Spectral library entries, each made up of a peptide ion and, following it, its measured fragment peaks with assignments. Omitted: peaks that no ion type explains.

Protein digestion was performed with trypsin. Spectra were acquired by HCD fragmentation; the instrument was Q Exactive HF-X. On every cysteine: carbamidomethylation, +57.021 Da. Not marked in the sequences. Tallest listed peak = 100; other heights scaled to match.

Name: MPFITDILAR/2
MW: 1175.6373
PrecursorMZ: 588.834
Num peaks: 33
104.055 47 immonium M
120.083 32 immonium F
175.121 12 y1
185.131 2 int LA
199.183 7 int IL-CO
201.108 20 a2
215.142 2 int IT
217.137 40 int PF-CO
227.178 5 int IL
229.104 13 b2
233.168 17 int FI-CO
245.132 62 int PF
246.160 5 y2
261.163 7 int FI
298.216 2 int ILA
330.170 2 int ITD
342.215 3 y3-NH3
358.164 4 b3-H2O
358.216 31 int PFI
359.242 4 y3
376.174 52 b3
459.267 3 int PFIT
461.263 9 a4
472.330 28 y4
489.256 6 b4
514.304 4 y9-H2O^2
523.312 56 y9^2
574.298 4 int PFITD
688.408 100 y6
783.479 2 y7-H2O
801.493 73 y7
948.563 75 y8
1045.617 37 y9
Assignment confidence: 0.99

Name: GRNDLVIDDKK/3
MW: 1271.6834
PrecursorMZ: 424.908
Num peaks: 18
129.104 64 y1-H2O
130.088 10 y1-NH3
147.115 20 y1
222.106 6 b4^2
244.132 17 y4-H2O^2
275.212 32 y2
278.649 6 b5^2
309.681 11 y5^2
328.179 5 b3
344.149 4 int IDD
390.240 19 y3
443.206 78 b4
505.267 41 y4
556.291 100 b5
618.354 66 y5
627.364 9 a6
655.361 39 b6
717.428 14 y6
Assignment confidence: 0.99

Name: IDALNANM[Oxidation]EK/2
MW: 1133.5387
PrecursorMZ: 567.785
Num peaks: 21
102.057 8 immonium E
104.055 7 immonium M
129.104 100 y1-H2O
130.088 26 y1-NH3
147.115 46 y1
201.126 22 a2
229.121 65 b2
300.160 42 b3
453.725 26 y8^2
510.263 7 b5-NH3
537.238 15 y4
581.301 6 b6-NH3
608.281 16 y5
658.324 16 y6-CH4SO
695.344 6 b7-NH3
722.323 38 y6
771.412 8 y7-CH4SO
835.408 12 y7
842.444 11 y8-CH4SO
906.444 67 y8
1021.475 19 y9
Assignment confidence: 0.99

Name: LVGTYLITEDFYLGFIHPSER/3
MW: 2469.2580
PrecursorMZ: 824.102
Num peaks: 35
120.082 27 immonium F
136.077 32 immonium Y
175.121 12 y1
185.167 100 a2
213.163 45 b2
215.142 6 int IT
270.185 10 b3
277.158 10 int YL
304.132 17 int GTY-H2O
322.144 15 int GTY
346.129 6 int TED
353.222 9 b4-H2O
371.233 8 b4
435.230 18 int GTYL
488.251 74 y4
516.287 6 b5-H2O
528.293 8 y9^2
609.826 6 y10^2
625.312 35 y5
629.375 6 b6-H2O
683.358 7 y11^2
738.400 17 y6
740.875 7 y12^2
855.921 27 y14^2
885.472 14 y7
912.463 24 y15^2
942.491 51 y8
969.001 10 y16^2
969.511 13 y16^2 M+1
1050.539 15 y17^2
1055.574 25 y9
1129.570 17 y19^2
1218.646 15 y10
1365.715 7 y11
1710.825 7 y14
Assignment confidence: 0.99

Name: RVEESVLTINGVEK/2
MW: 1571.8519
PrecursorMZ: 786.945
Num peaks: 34
129.104 48 y1-H2O
130.088 29 y1-NH3
147.115 72 y1
187.146 11 int LT-CO
215.142 11 int LT
229.122 7 int VE
258.148 51 y2-H2O
276.163 100 y2
375.229 16 y3
385.227 11 b3
432.251 54 y4
448.750 17 b8-H2O^2
457.757 13 b8^2
505.293 19 b9-H2O^2
514.268 12 b4
529.268 8 y5-NH3
546.297 40 y5
599.833 48 b11^2
659.384 13 y6
700.373 24 b6
760.433 16 y7
777.945 29 prec-H2O^2
778.433 89 prec-NH3^2
813.458 41 b7
873.515 9 y8
896.502 12 b8-H2O
914.512 38 b8
999.592 16 a9
1027.594 51 b9
1141.637 22 b10
1198.657 37 b11
1269.732 17 a12
1297.733 49 b12
1426.771 29 b13
Assignment confidence: 0.99